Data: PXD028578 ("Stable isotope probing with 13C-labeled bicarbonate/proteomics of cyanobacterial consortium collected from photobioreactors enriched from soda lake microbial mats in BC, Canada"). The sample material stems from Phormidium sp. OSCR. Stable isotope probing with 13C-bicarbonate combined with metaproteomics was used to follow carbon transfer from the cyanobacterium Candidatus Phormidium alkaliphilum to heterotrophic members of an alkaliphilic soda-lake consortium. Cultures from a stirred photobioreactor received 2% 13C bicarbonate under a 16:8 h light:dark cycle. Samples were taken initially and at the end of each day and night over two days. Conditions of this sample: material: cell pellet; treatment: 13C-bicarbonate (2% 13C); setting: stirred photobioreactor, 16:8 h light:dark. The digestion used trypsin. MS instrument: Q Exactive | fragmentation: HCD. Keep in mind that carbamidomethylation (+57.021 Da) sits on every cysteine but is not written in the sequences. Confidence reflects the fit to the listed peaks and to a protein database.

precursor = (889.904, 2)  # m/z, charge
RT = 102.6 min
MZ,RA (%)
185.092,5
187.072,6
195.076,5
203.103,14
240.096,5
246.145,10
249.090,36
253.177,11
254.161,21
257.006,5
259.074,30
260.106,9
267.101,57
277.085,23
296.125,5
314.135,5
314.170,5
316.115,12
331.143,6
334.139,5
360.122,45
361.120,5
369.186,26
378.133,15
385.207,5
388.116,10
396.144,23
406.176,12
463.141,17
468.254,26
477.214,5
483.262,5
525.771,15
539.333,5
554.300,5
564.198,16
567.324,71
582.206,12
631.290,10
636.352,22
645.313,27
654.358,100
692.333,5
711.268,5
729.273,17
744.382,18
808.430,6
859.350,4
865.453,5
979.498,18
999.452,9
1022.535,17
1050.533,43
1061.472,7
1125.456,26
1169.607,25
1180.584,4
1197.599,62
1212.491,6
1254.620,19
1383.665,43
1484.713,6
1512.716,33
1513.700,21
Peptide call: RPDVVSPGGNAFGEEM[Oxidation]T
Posterior probability: 0.99
Competing matches: nothing close
Calculated mass: 1777.7941 Da
Explained intensity: 77%
Specificity: one end was not made by the enzyme
Peak identities:
int(SP) 185.09
int(GE) 187.07
y2-CH4SO 203.10
y2-H2O 249.09
b2 254.16
int(EM[Oxidation]-H2O) 259.07
y2 267.10
int(EM[Oxidation]) 277.09
int(DVV) 314.17
int(GEE) 316.12
int(FGE) 334.14
b3 369.19
y3-H2O 378.13
y3 396.14
b4 468.25
b11++ 525.77
a5 539.33
y5-H2O 564.20
b5 567.32
y5 582.21
b6-H2O 636.35
b6 654.36
b14++ 692.33
y6-H2O 711.27
y6 729.27
b8 808.43
b9 865.45
b10 979.50
a11 1022.54
b11 1050.53
y11 1125.46
a12 1169.61
b12-NH3 1180.58
b12 1197.60
y12 1212.49
b13 1254.62
b14 1383.67
a15 1484.71
b15 1512.72